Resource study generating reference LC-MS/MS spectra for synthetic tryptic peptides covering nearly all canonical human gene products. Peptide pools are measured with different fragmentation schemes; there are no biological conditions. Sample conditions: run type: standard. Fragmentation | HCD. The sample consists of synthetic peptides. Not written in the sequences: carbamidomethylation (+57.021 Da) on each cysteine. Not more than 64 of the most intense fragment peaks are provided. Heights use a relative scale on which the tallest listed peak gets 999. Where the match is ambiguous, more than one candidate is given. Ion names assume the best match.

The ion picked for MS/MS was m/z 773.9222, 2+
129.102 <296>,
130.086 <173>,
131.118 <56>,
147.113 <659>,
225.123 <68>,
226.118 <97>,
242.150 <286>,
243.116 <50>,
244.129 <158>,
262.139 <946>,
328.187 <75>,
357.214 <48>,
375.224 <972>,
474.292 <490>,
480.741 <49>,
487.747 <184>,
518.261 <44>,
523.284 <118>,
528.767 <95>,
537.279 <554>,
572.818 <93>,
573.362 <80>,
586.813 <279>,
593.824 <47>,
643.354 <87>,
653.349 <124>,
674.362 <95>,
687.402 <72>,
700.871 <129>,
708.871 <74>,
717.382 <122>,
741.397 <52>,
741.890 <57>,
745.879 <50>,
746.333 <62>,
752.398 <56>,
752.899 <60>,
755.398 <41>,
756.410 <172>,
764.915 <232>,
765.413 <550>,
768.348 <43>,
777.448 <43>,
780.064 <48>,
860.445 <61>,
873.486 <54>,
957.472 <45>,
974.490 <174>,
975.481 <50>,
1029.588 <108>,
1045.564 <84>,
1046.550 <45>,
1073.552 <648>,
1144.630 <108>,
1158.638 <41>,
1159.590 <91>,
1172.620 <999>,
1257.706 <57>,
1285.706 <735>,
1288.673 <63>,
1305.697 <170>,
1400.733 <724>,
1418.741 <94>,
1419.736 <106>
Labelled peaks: 129.102 -> y1-18 | 130.086 -> y1-17 | 147.113 -> y1 | 225.123 -> b2-17 | 242.150 -> b2 | 244.129 -> y2-18 | 262.139 -> y2 | 328.187 -> int. VLD | 357.214 -> y3-18 | 375.224 -> y3 | 474.292 -> y4 | 487.747 -> b7^2 | 518.261 -> b4 | 528.767 -> b8-17^2 | 537.279 -> b8^2 | 573.362 -> y5 | 586.813 -> b9^2 | 643.354 -> b10^2 | 653.349 -> y10^2 | 674.362 -> b5 | 687.402 -> y6 | 700.871 -> b11^2 | 708.871 -> y11-17^2 | 717.382 -> y11^2 | 764.915 -> precursor-18^2 | 765.413 -> precursor-17^2 | 860.445 -> b6 | 873.486 -> y7 | 974.490 -> b7 | 1029.588 -> y8 | 1045.564 -> a8 | 1073.552 -> b8 | 1144.630 -> a9 | 1158.638 -> y9 | 1172.620 -> b9 | 1257.706 -> a10 | 1285.706 -> b10 | 1288.673 -> y10-17 | 1305.697 -> y10 | 1400.733 -> b11
Best candidate: LQFERWNVVLDK
Reliability: firm
Close rivals: none
Modifications: none
Formula: C72H111N19O19
Mass error: -0.3 ppm
Stretches of unproven order: none